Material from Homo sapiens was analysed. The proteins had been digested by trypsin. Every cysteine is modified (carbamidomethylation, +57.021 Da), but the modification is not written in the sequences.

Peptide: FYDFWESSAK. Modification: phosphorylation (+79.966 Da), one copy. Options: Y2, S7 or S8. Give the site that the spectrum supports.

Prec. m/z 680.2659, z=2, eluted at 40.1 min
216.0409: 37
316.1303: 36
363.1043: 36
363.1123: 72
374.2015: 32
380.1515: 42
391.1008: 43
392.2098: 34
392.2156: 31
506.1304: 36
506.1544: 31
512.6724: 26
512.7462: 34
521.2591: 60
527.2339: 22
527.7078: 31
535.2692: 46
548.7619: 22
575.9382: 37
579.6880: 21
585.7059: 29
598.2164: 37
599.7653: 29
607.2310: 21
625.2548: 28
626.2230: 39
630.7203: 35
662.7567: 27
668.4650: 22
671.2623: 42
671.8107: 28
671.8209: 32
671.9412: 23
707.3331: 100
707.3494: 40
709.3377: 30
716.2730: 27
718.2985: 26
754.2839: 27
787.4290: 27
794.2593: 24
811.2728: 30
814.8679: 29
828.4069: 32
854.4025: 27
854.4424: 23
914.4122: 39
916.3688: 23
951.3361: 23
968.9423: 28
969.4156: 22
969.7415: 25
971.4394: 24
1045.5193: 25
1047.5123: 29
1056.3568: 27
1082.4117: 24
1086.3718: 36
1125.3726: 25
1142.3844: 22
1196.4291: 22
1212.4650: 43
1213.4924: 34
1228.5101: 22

The site is Y2: FY(ph)DFWESSAK. The evidence from b2 at 391.1008, y5 at 521.2591 and y6 at 707.3331 fits Y2 and not S7. Placement on Y2 fits b2 at 391.1008, y5 at 521.2591 and y6 at 707.3331; placement on S8 does not.

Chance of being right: 99%
Matched peaks: 216.0409 = imm Y(ph), 363.1123 = a2, 374.2015 = y4-18, 391.1008 = b2, 392.2156 = y4, 506.1304 = b3, 521.2591 = y5, 598.2164 = y9-17^2+, 671.2623 = prec-18^2+, 707.3331 = y6, 854.4025 = y7, 969.4156 = y8, 1142.3844 = b8, 1212.4650 = y9